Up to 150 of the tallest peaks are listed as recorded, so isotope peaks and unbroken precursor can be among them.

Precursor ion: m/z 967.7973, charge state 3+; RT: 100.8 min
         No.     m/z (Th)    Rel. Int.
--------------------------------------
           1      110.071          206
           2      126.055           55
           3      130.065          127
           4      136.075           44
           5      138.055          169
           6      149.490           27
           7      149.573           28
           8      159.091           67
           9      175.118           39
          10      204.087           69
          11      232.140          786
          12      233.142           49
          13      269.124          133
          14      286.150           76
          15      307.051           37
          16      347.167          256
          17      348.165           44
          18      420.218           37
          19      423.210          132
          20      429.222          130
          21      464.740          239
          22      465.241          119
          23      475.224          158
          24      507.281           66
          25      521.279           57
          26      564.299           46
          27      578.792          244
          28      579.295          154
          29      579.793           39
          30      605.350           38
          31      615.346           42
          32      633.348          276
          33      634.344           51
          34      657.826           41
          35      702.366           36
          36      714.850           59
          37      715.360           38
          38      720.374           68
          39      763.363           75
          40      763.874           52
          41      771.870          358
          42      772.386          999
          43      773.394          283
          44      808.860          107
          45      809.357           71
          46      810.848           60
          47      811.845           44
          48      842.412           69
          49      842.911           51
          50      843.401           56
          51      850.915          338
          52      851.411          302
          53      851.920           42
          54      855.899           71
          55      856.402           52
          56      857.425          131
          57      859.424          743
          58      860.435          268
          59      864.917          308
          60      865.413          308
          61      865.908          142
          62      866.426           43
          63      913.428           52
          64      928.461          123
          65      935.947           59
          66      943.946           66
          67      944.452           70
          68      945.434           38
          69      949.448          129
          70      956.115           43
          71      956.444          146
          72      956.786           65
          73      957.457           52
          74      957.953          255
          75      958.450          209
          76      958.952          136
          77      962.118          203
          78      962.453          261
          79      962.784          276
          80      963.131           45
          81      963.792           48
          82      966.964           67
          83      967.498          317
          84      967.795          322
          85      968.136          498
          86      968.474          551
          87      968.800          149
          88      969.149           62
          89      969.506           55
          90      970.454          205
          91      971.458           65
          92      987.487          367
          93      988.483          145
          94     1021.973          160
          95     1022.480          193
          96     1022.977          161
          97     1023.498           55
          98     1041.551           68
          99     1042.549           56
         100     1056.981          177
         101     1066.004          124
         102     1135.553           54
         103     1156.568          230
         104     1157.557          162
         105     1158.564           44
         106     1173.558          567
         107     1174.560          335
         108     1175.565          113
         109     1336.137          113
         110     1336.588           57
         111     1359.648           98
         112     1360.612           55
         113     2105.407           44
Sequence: ERHPISHAIDGTNNWWQSPSIQN(+0.98)GR
Reliability: 99%
Could also be: n/a
Mods: deamidation on N23
Molecular formula: C125H185N41O40
Theoretical neutral mass: 2900.3703 Da
Intensity explained: 77%
Protein: Laminin subunit alpha-1 (LAMA1, P25391)
Position in protein: 78-102
Taxon: Homo sapiens
Peak labels: 110.071 -> immonium H | 159.091 -> immonium W | 175.118 -> y1 | 232.140 -> y2 | 233.142 -> y2 M+1 | 269.124 -> b2-NH3 | 286.150 -> b2 | 347.167 -> y3 | 420.218 -> b7-H2O²⁺ | 423.210 -> b3 | 429.222 -> b7²⁺ | 464.740 -> b8²⁺ | 465.241 -> b8²⁺ M+1 | 475.224 -> y4 | 521.279 -> b9²⁺ | 578.792 -> b10²⁺ | 579.295 -> b10²⁺ M+1 | 579.793 -> b10²⁺ M+2 | 605.350 -> a5 | 615.346 -> b5-H2O | 633.348 -> b5 | 657.826 -> b12²⁺ | 702.366 -> b6-H2O | 714.850 -> b13²⁺ | 720.374 -> b6 | 763.363 -> b14-NH3²⁺ | 771.870 -> b14²⁺ | 772.386 -> y7 | 773.394 -> y7 M+1 | 842.412 -> y8-NH3 | 855.899 -> b15-H2O²⁺ | 856.402 -> b15-H2O²⁺ M+1 | 857.425 -> b7 | 859.424 -> y8 | 864.917 -> b15²⁺ | 865.413 -> b15²⁺ M+1 | 865.908 -> b15²⁺ M+2 | 928.461 -> b8 | 949.448 -> b16-NH3²⁺ | 957.953 -> b16²⁺ | 958.450 -> b16²⁺ M+1 | 958.952 -> b16²⁺ M+2 | 962.118 -> precursor-NH3³⁺ | 962.453 -> precursor-NH3³⁺ M+1 | 962.784 -> precursor-NH3³⁺ M+2 | 967.795 -> precursor³⁺ | 968.136 -> precursor³⁺ M+1 | 968.474 -> precursor³⁺ M+2 | 968.800 -> precursor³⁺ M+3 | 970.454 -> y9-NH3 | 971.458 -> y9-NH3 M+1 | 987.487 -> y9 | 988.483 -> y9 M+1 | 1021.973 -> b17²⁺ | 1022.480 -> b17²⁺ M+1 | 1022.977 -> b17²⁺ M+2 | 1041.551 -> b9 | 1042.549 -> b9 M+1 | 1056.981 -> b18-NH3²⁺ | 1156.568 -> b10 | 1157.557 -> b20²⁺ | 1173.558 -> y10 | 1174.560 -> y10 M+1 | 1175.565 -> y10 M+2 | 1359.648 -> y11

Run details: Organism: Homo sapiens. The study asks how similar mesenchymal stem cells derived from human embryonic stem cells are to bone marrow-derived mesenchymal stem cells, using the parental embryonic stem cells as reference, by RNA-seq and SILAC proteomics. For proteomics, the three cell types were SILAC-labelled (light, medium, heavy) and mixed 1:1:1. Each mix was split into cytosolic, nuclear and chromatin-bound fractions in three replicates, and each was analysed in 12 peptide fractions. Conditions of this sample: material: cultured cells; method: SILAC triplex (light, medium, heavy), Q Exactive HCD DDA; mixed cell types: embryonic stem cells, embryonic stem cell-derived MSC, bone marrow-derived MSC; extract: chromatin-bound protein fraction; fraction: 7. The proteins were cleaved with trypsin. Ions fragmented via HCD.